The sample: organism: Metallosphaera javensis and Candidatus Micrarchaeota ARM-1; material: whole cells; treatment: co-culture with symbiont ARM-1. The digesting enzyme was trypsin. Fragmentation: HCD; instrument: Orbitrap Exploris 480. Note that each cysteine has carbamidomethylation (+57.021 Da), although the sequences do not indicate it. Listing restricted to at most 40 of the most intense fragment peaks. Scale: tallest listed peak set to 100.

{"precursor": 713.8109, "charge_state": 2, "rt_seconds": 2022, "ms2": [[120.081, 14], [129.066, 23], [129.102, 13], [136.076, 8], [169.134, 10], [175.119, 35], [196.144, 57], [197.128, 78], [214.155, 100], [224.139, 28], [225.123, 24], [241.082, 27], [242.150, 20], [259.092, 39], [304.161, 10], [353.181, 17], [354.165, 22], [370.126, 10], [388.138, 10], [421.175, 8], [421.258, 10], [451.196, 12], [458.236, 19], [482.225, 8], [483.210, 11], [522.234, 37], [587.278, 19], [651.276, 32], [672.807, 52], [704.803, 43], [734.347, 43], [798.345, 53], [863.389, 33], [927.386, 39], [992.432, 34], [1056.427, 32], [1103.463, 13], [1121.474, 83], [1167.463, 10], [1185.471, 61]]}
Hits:
1) QIEEEFEAM(ox)ER - 0.99
Formula: C59H91N15O24S | Calculated monoisotopic mass: 1425.6082 Da | Share of listed intensity explained: 77% | Backbone bonds with an ion: 9 of 10 | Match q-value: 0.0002 | Residues the ladder does not order: Q1-I2
Peaks accounted for: 120.081 (imm. F), 175.119 (y1), 214.155 (a2), 224.139 (b2-H2O), 225.123 (b2-NH3), 241.082 (internal EE-H2O), 242.150 (b2), 259.092 (internal EE), 304.161 (y2), 353.181 (b3-H2O), 354.165 (b3-NH3), 370.126 (internal EEE-H2O), 388.138 (internal EEE), 451.196 (y3), 458.236 (y4-CH4SO), 482.225 (b4-H2O), 483.210 (b4-NH3), 522.234 (y4), 587.278 (y5-CH4SO), 651.276 (y5), 704.803 (parent-H2O^2+), 734.347 (y6-CH4SO), 798.345 (y6), 863.389 (y7-CH4SO), 927.386 (y7), 992.432 (y8-CH4SO), 1056.427 (y8), 1121.474 (y9-CH4SO), 1167.463 (y9-H2O), 1185.471 (y9)